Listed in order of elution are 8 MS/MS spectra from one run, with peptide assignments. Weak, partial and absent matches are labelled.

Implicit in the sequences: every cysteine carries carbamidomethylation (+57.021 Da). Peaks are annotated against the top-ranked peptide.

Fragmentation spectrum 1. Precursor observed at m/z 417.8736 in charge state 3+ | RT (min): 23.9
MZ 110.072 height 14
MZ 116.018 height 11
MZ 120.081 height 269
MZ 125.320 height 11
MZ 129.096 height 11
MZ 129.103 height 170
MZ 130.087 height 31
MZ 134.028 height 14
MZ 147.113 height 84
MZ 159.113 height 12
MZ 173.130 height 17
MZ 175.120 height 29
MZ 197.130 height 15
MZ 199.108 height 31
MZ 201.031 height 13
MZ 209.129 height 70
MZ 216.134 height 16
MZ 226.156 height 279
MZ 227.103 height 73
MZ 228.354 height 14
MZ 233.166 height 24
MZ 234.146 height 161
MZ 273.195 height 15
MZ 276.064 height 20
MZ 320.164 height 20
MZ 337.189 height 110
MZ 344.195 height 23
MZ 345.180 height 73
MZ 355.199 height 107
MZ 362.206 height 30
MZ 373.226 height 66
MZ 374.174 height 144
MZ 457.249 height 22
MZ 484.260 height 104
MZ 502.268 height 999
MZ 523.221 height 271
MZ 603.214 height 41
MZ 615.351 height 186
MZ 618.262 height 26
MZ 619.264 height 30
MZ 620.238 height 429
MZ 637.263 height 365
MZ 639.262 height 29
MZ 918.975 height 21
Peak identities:
120.08,imm. F
129.10,y1-H2O+
130.09,y1-NH3+
147.11,y1+
199.11,internal-PE-CO
209.13,b2-NH3+
216.13,y2-H2O+
226.16,b2+
227.10,internal-PE
234.15,y2+
337.19,b3-H2O+
345.18,y3-H2O+
355.20,b3+
374.17,internal-PEF
484.26,b4-H2O+
502.27,b4+
523.22,y4+
615.35,b5+
620.24,y5-NH3+
637.26,y5+
Best hit: KPEFINCQ(+0.98)SK (confidence 0.70); or KPEFIN(+0.98)CQSK (confidence 0.25)
Same sequence; the site is what is uncertain.
Organism: Homo sapiens

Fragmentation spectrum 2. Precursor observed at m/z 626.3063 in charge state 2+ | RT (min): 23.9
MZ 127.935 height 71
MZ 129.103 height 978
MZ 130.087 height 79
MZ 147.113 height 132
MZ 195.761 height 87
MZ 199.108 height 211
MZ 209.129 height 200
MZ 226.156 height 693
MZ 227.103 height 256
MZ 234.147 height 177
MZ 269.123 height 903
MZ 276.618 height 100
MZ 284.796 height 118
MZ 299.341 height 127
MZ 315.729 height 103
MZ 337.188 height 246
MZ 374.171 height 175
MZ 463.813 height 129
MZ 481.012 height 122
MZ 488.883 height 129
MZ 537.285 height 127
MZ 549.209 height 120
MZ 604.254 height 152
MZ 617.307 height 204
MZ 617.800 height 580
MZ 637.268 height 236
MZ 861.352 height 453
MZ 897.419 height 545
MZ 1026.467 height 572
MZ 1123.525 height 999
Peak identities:
129.10,y1-H2O+
130.09,y1-NH3+
147.11,y1+
199.11,internal-PE-CO
209.13,b2-NH3+
226.16,b2+
227.10,internal-PE
234.15,y2+
337.19,b3-H2O+
374.17,internal-PEF
617.31,precursor-H2O++
617.80,precursor-NH3++
637.27,y5+
897.42,y7+
1026.47,y8+
1123.53,y9+
Best hit: KPEFINCQ(+0.98)SK (confidence 0.65); or KPEFIN(+0.98)CQSK (confidence 0.30)
Same sequence; the site is what is uncertain.
Organism: Homo sapiens

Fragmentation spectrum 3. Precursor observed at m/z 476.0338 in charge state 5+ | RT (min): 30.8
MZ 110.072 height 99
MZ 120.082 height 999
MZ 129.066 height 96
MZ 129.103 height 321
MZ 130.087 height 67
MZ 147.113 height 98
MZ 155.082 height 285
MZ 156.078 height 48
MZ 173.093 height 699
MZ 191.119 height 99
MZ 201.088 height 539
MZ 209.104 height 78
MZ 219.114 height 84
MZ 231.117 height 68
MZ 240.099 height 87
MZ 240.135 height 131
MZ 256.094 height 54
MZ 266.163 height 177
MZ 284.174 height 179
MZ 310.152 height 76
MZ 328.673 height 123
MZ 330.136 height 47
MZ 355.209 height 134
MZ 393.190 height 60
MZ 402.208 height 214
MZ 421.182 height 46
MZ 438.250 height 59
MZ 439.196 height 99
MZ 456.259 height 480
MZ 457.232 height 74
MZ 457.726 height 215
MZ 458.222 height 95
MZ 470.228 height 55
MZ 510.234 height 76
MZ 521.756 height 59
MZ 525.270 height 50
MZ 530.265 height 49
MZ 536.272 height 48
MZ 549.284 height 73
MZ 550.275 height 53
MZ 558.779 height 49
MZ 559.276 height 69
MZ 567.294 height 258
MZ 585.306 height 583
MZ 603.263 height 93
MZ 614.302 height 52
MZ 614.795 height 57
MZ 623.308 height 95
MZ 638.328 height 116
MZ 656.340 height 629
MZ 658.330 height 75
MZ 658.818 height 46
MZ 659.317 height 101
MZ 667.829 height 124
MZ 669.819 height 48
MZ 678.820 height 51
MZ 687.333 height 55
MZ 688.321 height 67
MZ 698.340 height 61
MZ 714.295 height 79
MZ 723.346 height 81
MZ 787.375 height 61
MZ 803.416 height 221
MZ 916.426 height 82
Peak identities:
110.07,imm. H
120.08,imm. F
129.10,y1-H2O+
130.09,y1-NH3+
147.11,y1+
173.09,a2+
191.12,internal-FA-CO
201.09,b2+
209.10,internal-AH
219.11,internal-FA
266.16,y2-H2O+
284.17,y2+
310.15,internal-TAH
328.67,y6++
330.14,b3+
355.21,y3+
402.21,y7++
438.25,y4-H2O+
439.20,internal-ETAH
456.26,y4+
457.23,y8-H2O++
457.73,y8-NH3++
458.22,b4+
521.76,y9-NH3++
525.27,y14+++
530.27,y9++
559.28,b5+
567.29,y5-H2O+
585.31,y5+
614.80,b11-H2O++
638.33,y6-H2O+
656.34,y6+
659.32,b12++
688.32,b6+
698.34,b19+++
723.35,b13++
787.38,b14++
803.42,y7+
916.43,b8+
Best hit: AEEKTEDLKN(+0.98)SAQQFAETAHK (confidence 0.70); or AEEKTEDLKNSAQ(+0.98)QFAETAHK (confidence 0.25)
Same sequence; the site is what is uncertain.
Organism: Homo sapiens

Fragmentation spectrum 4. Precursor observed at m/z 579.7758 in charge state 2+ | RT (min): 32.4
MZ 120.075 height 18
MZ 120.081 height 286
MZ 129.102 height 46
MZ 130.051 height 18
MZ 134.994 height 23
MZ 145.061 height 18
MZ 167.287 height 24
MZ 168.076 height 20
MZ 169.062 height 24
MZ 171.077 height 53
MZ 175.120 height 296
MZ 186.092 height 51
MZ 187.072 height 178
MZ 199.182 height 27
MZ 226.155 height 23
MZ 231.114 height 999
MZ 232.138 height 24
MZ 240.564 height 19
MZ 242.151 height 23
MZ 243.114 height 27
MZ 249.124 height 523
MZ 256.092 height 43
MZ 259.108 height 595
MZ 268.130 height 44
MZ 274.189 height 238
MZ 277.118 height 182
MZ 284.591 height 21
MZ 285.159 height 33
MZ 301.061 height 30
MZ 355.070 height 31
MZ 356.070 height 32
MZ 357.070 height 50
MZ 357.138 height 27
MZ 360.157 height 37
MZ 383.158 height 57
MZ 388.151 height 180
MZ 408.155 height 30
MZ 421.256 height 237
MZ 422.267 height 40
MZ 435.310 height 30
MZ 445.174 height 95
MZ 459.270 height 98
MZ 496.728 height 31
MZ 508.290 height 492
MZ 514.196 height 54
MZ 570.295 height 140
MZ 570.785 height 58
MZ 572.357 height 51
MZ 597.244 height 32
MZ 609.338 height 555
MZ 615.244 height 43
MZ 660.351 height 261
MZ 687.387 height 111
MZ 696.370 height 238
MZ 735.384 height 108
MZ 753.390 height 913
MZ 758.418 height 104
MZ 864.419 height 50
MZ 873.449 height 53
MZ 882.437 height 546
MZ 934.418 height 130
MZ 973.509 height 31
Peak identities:
120.08,imm. F
145.06,internal-GS
169.06,internal-EG-H2O
175.12,y1+
187.07,internal-EG
249.12,a2+
259.11,b2-H2O+
274.19,y2+
277.12,b2+
388.15,b3-H2O+
421.26,y3+
445.17,b4-H2O+
508.29,y4+
609.34,y5+
696.37,y6+
735.38,y7-H2O+
753.39,y7+
864.42,y8-H2O+
882.44,y8+
Best hit: Q(+0.98)FEGSTSFVR (confidence 0.99)
Monoisotopic mass: 1157.5353 Da; Organism: Homo sapiens

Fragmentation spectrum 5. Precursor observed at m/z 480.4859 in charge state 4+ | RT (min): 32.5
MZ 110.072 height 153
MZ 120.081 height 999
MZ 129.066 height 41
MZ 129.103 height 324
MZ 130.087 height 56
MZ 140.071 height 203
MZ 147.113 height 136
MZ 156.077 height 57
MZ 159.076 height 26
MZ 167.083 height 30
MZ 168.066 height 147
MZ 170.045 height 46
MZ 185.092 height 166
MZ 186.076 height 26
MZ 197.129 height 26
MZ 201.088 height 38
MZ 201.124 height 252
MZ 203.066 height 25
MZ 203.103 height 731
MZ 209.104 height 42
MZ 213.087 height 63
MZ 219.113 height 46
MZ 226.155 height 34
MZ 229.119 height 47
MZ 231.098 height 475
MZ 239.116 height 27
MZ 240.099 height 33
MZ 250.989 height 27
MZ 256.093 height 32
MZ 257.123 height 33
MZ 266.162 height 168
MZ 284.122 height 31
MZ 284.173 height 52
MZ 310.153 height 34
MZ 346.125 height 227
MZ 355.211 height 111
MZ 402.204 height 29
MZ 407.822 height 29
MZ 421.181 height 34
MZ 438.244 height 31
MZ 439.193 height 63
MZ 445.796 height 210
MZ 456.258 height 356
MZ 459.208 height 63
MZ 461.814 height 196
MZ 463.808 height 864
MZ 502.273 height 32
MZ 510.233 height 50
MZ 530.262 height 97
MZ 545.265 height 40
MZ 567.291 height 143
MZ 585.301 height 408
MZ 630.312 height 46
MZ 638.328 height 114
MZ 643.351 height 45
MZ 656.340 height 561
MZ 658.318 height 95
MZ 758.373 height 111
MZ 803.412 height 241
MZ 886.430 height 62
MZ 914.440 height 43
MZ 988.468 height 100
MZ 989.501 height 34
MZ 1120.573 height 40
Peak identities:
110.07,imm. H
120.08,imm. F
129.10,y1-H2O+
130.09,y1-NH3+
147.11,y1+
159.08,internal-SA
201.09,internal-AE
201.12,internal-DL-CO
203.07,internal-N(+0.98)S
203.10,a2+
209.10,internal-AH
213.09,b2-H2O+
219.11,internal-FA
229.12,internal-DL
231.10,b2+
257.12,internal-QQ
266.16,y2-H2O+
284.17,y2+
310.15,internal-TAH
346.13,b3+
355.21,y3+
402.20,y7++
438.24,y4-H2O+
439.19,internal-ETAH
456.26,y4+
459.21,b4+
530.26,y9++
567.29,y5-H2O+
585.30,y5+
638.33,y6-H2O+
656.34,y6+
803.41,y7+
914.44,y8-NH3+
988.47,b9+
Best hit: TEDLKN(+0.98)SAQQFAETAHK (confidence 0.85); or TEDLKNSAQ(+0.98)QFAETAHK (confidence 0.10)
Same sequence; the site is what is uncertain.
Monoisotopic mass: 1917.9068 Da; Organism: Homo sapiens

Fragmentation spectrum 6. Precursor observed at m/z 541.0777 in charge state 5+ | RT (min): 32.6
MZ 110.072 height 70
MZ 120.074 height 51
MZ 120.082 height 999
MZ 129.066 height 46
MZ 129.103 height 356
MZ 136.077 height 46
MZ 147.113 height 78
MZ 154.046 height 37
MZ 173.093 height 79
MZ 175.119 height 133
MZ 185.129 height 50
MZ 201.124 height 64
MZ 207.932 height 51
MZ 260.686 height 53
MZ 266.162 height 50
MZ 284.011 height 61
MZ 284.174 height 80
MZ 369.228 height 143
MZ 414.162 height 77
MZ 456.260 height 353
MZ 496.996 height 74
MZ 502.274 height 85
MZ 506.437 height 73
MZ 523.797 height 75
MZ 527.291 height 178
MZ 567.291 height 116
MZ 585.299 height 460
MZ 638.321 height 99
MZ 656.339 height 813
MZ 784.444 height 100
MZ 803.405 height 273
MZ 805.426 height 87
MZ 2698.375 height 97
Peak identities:
110.07,imm. H
120.08,imm. F
129.10,y1-H2O+
147.11,y1+
173.09,internal-TA
266.16,y2-H2O+
284.17,y2+
456.26,y4+
527.29,b5+
567.29,y5-H2O+
585.30,y5+
638.32,b6-H2O+
656.34,b6+
784.44,b7+
803.41,y7+
Best hit: LGRAEEKTEDLKNSAQQFAETAHK (confidence 0.90)
Monoisotopic mass: 2700.3467 Da; Organism: Homo sapiens

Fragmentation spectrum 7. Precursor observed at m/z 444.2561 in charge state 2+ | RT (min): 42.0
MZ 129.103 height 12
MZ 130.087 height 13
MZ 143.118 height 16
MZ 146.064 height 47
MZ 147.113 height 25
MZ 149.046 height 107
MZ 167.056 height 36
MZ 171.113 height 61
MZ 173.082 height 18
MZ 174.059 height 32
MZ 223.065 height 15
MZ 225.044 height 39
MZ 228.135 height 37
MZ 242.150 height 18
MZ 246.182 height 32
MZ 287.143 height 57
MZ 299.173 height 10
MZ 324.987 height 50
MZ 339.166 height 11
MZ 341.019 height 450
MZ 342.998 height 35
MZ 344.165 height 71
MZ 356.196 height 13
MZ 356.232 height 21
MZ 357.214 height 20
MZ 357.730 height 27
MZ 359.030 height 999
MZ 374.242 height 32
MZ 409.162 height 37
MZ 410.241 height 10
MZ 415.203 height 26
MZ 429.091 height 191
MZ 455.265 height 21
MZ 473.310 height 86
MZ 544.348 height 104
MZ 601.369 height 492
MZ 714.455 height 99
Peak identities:
129.10,y1-H2O+
130.09,y1-NH3+
146.06,a1+
147.11,y1+
174.06,b1+
228.14,internal-GAV
242.15,internal-LGA
246.18,y2+
287.14,b2+
299.17,internal-AVQ
344.17,b3+
356.20,internal-GAVQ
356.23,y3-H2O+
357.21,y3-NH3+
357.73,y7++
374.24,y3+
415.20,b4+
473.31,y4+
544.35,y5+
601.37,y6+
714.46,y7+
Best hit: (+42.01)-MLGAVQVK (confidence 0.99)
Monoisotopic mass: 886.4946 Da; Organism: Homo sapiens

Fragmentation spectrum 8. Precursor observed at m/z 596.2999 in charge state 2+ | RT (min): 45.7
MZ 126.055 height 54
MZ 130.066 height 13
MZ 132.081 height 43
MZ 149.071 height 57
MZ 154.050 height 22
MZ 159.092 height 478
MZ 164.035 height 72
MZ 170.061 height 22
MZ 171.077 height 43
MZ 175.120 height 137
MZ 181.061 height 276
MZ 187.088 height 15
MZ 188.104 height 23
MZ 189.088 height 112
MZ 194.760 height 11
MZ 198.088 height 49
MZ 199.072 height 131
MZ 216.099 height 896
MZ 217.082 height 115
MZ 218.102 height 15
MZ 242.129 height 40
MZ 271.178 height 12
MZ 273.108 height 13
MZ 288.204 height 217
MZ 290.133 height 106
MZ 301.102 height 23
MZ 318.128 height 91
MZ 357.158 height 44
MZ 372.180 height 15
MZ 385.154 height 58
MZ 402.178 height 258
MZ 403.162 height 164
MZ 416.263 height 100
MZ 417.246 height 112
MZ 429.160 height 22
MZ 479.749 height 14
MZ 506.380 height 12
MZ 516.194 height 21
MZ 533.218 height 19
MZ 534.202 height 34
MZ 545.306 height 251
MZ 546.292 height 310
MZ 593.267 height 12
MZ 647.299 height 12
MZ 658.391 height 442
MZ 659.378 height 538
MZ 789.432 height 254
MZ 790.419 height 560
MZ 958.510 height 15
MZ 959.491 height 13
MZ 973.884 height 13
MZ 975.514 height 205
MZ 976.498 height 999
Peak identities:
159.09,imm. W
175.12,y1+
188.10,a2+
198.09,b2-H2O+
199.07,b2-NH3+
216.10,b2+
271.18,y2-NH3+
288.20,y2+
290.13,internal-WM-CO
318.13,internal-WM
372.18,internal-LEQ(+0.98)
385.15,b3-NH3+
402.18,b3+
417.25,y3+
479.75,y7-H2O++
516.19,b4-NH3+
533.22,b4+
546.29,y4+
659.38,y5+
790.42,y6+
976.50,y7+
Best hit: SQWMLEQ(+0.98)LR (confidence 0.85)
Monoisotopic mass: 1190.5754 Da; Organism: Homo sapiens

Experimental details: The biological source of the sample is Homo sapiens. Protein digestion was performed with trypsin. These are HCD spectra.